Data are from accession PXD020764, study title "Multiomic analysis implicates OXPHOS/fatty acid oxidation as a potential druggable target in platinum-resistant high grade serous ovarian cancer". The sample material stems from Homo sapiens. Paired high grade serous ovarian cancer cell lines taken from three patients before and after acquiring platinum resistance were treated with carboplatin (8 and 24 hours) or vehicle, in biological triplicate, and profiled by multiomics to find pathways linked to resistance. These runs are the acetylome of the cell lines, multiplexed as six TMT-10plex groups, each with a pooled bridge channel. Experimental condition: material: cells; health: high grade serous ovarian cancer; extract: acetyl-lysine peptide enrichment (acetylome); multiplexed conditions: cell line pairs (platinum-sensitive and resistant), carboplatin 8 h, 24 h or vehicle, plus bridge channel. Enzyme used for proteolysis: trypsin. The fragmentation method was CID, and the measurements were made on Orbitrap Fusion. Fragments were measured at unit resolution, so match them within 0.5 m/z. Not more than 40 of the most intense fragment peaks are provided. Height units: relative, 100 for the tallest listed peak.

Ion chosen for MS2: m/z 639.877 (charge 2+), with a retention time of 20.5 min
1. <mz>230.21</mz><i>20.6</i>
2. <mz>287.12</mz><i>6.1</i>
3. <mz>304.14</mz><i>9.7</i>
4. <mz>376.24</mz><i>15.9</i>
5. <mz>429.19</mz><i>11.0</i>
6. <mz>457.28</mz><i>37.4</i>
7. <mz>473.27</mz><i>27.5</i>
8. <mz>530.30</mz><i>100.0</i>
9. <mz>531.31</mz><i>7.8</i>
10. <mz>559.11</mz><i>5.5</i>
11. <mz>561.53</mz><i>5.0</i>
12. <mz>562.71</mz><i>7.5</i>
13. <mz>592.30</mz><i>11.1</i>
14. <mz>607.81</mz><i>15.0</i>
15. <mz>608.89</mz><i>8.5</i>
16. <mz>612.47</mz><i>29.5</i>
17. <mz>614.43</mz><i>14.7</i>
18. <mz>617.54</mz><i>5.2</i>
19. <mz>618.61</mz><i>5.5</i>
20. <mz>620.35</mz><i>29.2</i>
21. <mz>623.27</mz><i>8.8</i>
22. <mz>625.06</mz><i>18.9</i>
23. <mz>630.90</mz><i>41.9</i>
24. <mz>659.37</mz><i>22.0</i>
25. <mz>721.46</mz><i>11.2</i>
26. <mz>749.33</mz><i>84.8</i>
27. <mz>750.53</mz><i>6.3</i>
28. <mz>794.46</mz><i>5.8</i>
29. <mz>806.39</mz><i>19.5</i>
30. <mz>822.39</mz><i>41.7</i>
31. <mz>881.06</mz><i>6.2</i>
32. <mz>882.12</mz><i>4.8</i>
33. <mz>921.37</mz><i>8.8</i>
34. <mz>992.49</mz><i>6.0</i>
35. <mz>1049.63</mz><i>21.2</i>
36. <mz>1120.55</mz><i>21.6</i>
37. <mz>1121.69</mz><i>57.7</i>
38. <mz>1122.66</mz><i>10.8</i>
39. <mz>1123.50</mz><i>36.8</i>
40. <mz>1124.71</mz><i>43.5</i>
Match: [+229.1629]-GK[+42.0106]YEGPK[+229.1629] [confident]
Modifications: a TMT 6/10/11-plex tag on the N-terminus, acetylation on K2 and a TMT 6/10/11-plex tag on K7; Protein: 5'-nucleotidase domain-containing protein 1 (NT5DC1, Q5TFE4); Location: 358-364; Protein's organism: Homo sapiens; Residues whose order the peaks leave open: none
What each peak is:
1. <mz>230.21</mz><i>20.6</i> n/a
2. <mz>287.12</mz><i>6.1</i> b1
3. <mz>304.14</mz><i>9.7</i> n/a
4. <mz>376.24</mz><i>15.9</i> y1
5. <mz>429.19</mz><i>11.0</i> a2
6. <mz>457.28</mz><i>37.4</i> b2
7. <mz>473.27</mz><i>27.5</i> y2
8. <mz>530.30</mz><i>100.0</i> y3
9. <mz>531.31</mz><i>7.8</i> y3 iso1
10. <mz>559.11</mz><i>5.5</i> n/a
11. <mz>561.53</mz><i>5.0</i> n/a
12. <mz>562.71</mz><i>7.5</i> n/a
13. <mz>592.30</mz><i>11.1</i> a3
14. <mz>607.81</mz><i>15.0</i> n/a
15. <mz>608.89</mz><i>8.5</i> n/a
16. <mz>612.47</mz><i>29.5</i> n/a
17. <mz>614.43</mz><i>14.7</i> n/a
18. <mz>617.54</mz><i>5.2</i> n/a
19. <mz>618.61</mz><i>5.5</i> n/a
20. <mz>620.35</mz><i>29.2</i> b3
21. <mz>623.27</mz><i>8.8</i> n/a
22. <mz>625.06</mz><i>18.9</i> n/a
23. <mz>630.90</mz><i>41.9</i> prec-H2O^2+
24. <mz>659.37</mz><i>22.0</i> y4
25. <mz>721.46</mz><i>11.2</i> n/a
26. <mz>749.33</mz><i>84.8</i> b4
27. <mz>750.53</mz><i>6.3</i> n/a
28. <mz>794.46</mz><i>5.8</i> n/a
29. <mz>806.39</mz><i>19.5</i> b5
30. <mz>822.39</mz><i>41.7</i> y5
31. <mz>881.06</mz><i>6.2</i> n/a
32. <mz>882.12</mz><i>4.8</i> n/a
33. <mz>921.37</mz><i>8.8</i> n/a
34. <mz>992.49</mz><i>6.0</i> y6
35. <mz>1049.63</mz><i>21.2</i> n/a
36. <mz>1120.55</mz><i>21.6</i> n/a
37. <mz>1121.69</mz><i>57.7</i> n/a
38. <mz>1122.66</mz><i>10.8</i> n/a
39. <mz>1123.50</mz><i>36.8</i> n/a
40. <mz>1124.71</mz><i>43.5</i> n/a